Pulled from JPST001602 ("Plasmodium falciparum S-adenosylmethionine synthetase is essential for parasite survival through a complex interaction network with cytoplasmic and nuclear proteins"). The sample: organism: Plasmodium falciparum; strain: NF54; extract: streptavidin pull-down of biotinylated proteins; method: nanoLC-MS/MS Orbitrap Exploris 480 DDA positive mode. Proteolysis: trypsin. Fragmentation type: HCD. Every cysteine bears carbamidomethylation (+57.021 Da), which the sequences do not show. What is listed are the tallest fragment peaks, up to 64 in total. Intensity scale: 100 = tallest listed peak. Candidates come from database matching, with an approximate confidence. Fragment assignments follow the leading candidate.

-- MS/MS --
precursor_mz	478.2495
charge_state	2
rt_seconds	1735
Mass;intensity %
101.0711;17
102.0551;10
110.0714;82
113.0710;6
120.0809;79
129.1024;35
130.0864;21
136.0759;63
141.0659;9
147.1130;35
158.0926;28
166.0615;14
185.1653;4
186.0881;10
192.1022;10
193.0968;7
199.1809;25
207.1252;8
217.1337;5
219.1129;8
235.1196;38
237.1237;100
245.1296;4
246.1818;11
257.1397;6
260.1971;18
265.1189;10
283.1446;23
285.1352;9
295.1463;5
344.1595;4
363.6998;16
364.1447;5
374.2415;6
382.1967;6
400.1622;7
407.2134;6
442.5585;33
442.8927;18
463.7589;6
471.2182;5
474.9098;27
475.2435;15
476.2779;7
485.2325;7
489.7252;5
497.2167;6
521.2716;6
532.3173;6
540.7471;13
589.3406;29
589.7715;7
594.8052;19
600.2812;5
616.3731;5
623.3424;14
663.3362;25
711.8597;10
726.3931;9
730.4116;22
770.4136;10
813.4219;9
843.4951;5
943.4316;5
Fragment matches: imm(F) (120.0809); y1-H2O (129.1024); y1-NH3 (130.0864); y1 (147.1130); a2 (158.0926); b2 (186.0881); y2 (260.1971); y4 (476.2779); y5 (623.3424); y6 (770.4136)
Peptide: NAFFTDIK
Match probability: 99%
Modifications: none
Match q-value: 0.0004
Measured neutral mass: 954.484 Da
Residues whose order the peaks leave open: N1-A2, T5-D6